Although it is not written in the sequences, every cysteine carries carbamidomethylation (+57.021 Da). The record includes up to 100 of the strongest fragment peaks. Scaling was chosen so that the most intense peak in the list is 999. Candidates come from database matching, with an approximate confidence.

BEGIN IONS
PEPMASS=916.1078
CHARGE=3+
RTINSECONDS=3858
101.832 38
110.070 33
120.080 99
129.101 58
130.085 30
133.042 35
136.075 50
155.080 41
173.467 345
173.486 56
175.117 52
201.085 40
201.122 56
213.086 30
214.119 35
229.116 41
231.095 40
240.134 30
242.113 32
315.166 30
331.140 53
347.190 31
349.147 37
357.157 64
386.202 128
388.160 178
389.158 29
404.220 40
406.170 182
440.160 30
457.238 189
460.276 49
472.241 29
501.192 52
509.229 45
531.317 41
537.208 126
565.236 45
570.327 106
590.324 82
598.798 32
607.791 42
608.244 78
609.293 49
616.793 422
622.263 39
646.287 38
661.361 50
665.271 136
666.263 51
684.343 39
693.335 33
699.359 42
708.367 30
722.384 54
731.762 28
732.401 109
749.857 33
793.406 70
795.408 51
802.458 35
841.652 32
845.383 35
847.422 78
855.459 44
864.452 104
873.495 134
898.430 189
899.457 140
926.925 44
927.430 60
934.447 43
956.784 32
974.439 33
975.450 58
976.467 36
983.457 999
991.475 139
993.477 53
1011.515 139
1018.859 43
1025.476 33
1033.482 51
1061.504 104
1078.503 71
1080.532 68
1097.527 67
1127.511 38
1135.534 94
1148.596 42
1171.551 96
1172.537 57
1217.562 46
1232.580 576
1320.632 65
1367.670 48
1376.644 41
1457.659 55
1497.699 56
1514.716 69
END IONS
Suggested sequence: LATGEHIAAFCLTEPGSGSDAASVQTR 0.99
Modified residues: only the fixed ones; Formula: C115H184N34O42S; Calculated mass: 2745.3028 Da; Precursor error: -0.5 ppm; Intensity explained: 37%; Bonds covered: 19 of 26; Precursor neutral mass: 2745.302 Da; Stretches of unproven order: L1-E5, L12-T13, S23-V24, Q25-T26
Identified fragments: 110.070 imm. H; 120.080 imm. F; 133.042 imm. C(cam); 175.117 y1; 242.113 PGS internal; 315.166 SVQ internal; 386.202 ASVQ internal; 404.220 y3; 472.241 b5; 501.192 PGSGSD internal; 590.324 y5; 607.791 y13-H2O++; 609.293 b6; 616.793 y13++; 661.361 y6; 684.343 b13-H2O++; 693.335 b13++; 722.384 b7; 732.401 y7; 793.406 b8; 847.422 y8; 864.452 b9; 934.447 y9; 974.439 y10-NH3; 991.475 y10; 1011.515 b10; 1061.504 y11-NH3; 1078.503 y11; 1135.534 y12; 1171.551 b11; 1232.580 y13; 1367.670 b13-H2O; 1514.716 b14

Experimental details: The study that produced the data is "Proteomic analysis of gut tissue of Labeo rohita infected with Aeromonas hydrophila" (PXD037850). Sampled organism(s): Labeo rohita. Conditions of this sample: material: intestine tissue; treatment: vehicle (PBS injection); time: 48 hours post infection. Enzyme: trypsin. Measured on Orbitrap Fusion (HCD).